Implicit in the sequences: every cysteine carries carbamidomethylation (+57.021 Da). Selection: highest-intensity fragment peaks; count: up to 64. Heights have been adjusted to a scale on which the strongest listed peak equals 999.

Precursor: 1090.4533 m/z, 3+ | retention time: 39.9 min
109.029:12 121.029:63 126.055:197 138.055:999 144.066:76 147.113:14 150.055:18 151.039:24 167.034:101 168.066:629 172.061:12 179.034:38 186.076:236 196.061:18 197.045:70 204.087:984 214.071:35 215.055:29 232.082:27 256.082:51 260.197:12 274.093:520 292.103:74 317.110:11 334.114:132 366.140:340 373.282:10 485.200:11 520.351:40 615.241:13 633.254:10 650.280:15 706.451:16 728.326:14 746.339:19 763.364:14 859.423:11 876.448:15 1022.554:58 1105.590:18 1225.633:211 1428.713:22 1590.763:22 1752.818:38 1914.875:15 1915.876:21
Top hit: SN(HexNAc5Hex4NeuAc2)DSVFLIK picked at isotope +1
Est. probability: 90%
PTMs: an N-glycan of composition HexNAc5Hex4NeuAc2 on N2; Calculated monoisotopic mass: 3267.3434 Da; Intensity explained: 84%; Cleavages seen: 5 of 8; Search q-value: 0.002; Order not fixed by the main ion series: S1-D3, S4-V5
Peak annotations:
147.11  y1
260.20  y2
373.28  y3
520.35  y4
706.45  y6
317.11  b3
650.28  b6
763.36  b7
876.45  b8
485.20  b5-H2O
633.25  b6-NH3
746.34  b7-NH3
859.42  b8-NH3
138.06  HexNAc fragment
144.07  HexNAc fragment
168.07  HexNAc-2H2O
186.08  HexNAc-H2O
204.09  HexNAc
274.09  NeuAc-H2O
292.10  NeuAc
366.14  HexHexNAc
1022.55  Y0
1225.63  Y1
1428.71  Y2
1590.76  Y3
1752.82  Y4
1914.88  Y5
1915.88  Y5 iso1

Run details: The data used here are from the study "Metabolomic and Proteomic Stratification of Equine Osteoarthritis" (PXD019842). The material is from Equus caballus. Conditions of this sample: material: synovial fluid; extract: native (no depletion). Proteins were proteolysed with trypsin. Data were collected on Q Exactive.